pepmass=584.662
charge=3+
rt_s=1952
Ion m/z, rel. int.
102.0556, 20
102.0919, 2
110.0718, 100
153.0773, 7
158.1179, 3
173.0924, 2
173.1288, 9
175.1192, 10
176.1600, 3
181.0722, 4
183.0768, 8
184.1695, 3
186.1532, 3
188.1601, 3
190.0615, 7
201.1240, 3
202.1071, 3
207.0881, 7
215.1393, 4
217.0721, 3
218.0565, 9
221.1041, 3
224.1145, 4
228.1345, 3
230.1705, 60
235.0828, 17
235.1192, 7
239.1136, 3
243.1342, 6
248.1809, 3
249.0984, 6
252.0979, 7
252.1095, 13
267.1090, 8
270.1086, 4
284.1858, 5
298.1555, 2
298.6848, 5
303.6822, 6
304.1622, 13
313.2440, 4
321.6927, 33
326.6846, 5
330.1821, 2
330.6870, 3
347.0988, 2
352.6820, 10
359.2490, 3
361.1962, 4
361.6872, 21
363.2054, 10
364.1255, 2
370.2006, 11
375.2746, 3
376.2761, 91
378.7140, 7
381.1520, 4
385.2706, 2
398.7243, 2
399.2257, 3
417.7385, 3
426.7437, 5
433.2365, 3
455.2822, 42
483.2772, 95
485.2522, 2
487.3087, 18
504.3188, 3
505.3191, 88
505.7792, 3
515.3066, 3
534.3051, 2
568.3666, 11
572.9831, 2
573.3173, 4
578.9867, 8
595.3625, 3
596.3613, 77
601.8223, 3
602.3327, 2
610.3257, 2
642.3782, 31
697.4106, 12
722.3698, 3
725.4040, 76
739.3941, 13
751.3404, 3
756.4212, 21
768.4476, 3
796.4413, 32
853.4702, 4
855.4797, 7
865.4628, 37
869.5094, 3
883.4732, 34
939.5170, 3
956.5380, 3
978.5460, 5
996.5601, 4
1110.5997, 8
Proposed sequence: [+229.1629]-D[-18.0106]GVIEASINHEK[+229.1629]
ID confidence: 85%
Bonds covered: 9 of 11
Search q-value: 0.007
Protein match: 26S proteasome non-ATPase regulatory subunit 3 (Psmd3, P14685)
Residues: 440-451
Protein's organism: Mus musculus
Measured neutral mass: 1750.964 Da
Residues the ladder does not order: D1-V3
Marked peaks: immonium E = 102.0556, immonium H = 110.0718, int SI-CO = 173.1288, int SI = 201.1240, int IE-CO = 215.1393, int NH-CO = 224.1145, int IN = 228.1345, cleaved tag = 230.1705, int HE-CO = 239.1136, int IE = 243.1342, int HE-H2O = 249.0984, int NH = 252.1095, int HE = 267.1090, y3²⁺ = 321.6927, y1-NH3 = 359.2490, y4-NH3²⁺ = 370.2006, y1 = 376.2761, y4²⁺ = 378.7140, int NHE = 381.1520, int GVIE = 399.2257, y5-NH3²⁺ = 426.7437, a3 = 455.2822, b3 = 483.2772, y2-H2O = 487.3087, y2 = 505.3191, y7-NH3²⁺ = 505.7792, a4 = 568.3666, p-NH3³⁺ = 578.9867, b4 = 596.3613, y3 = 642.3782, a5 = 697.4106, b5 = 725.4040, y4-NH3 = 739.3941, y4 = 756.4212, a6 = 768.4476, b6 = 796.4413, a7 = 855.4797, b7-H2O = 865.4628, y5 = 869.5094, b7 = 883.4732, y6-NH3 = 939.5170, y6 = 956.5380, b8-H2O = 978.5460, b8 = 996.5601, b9 = 1110.5997

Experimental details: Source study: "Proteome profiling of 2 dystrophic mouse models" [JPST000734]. Species: Mus musculus. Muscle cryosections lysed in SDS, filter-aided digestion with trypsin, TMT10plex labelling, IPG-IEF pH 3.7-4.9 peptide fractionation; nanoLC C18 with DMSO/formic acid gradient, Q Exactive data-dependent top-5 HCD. The sample: strain: C57BL/6 background; material: tibialis anterior muscle; health: mixed: healthy and Duchenne muscular dystrophy models; time: 16 weeks of age; multiplexed genotypes: wild type, mdx, mdx52 (3 mice each); fraction: IEF fraction 56. Digest: trypsin. Run on Q Exactive, fragmented with HCD.